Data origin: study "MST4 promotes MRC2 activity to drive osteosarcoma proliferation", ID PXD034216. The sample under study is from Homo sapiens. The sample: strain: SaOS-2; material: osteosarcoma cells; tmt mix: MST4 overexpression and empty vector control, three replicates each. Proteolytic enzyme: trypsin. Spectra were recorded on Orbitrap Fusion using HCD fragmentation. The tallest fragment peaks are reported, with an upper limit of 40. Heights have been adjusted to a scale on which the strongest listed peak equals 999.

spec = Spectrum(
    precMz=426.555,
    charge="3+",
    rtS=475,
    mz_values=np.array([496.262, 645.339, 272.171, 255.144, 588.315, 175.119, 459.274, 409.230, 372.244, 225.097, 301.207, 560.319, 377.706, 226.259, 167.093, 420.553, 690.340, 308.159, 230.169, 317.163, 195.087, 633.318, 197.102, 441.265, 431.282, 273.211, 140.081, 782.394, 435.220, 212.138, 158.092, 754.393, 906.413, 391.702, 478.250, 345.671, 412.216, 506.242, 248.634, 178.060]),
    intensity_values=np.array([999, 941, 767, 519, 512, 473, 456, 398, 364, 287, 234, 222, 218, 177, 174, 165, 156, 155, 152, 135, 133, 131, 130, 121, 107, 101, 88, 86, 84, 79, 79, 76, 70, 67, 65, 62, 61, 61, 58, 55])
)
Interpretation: [+229.1629]-AASEGHSHPR
P(correct): 99%
Calculated monoisotopic mass: 1276.6475 Da
Matched intensity: 91%
Neutral mass: 1276.643 Da
Peptide ends: one end was not made by the enzyme
Explained peaks: 175.119 is y1, 272.171 is y2, 409.230 is y3, 496.262 is y4, 248.634 is y4^2, 633.318 is y5, 317.163 is y5^2, 690.340 is y6, 345.671 is y6^2, 906.413 is y8, 301.207 is b1, 372.244 is b2, 459.274 is b3, 588.315 is b4, 645.339 is b5, 782.394 is b6, 391.702 is b6^2, 435.220 is b7^2, 158.092 is y1-NH3, 255.144 is y2-NH3, 478.250 is y4-H2O, 308.159 is y5-H2O^2, 441.265 is b3-H2O, 273.211 is a1, 431.282 is a3, 560.319 is a4, 420.553 is precursor-H2O^3, 167.093 is int GH-CO, 195.087 is int GH, 197.102 is int HS-CO, 225.097 is int HS, 230.169 is intact tag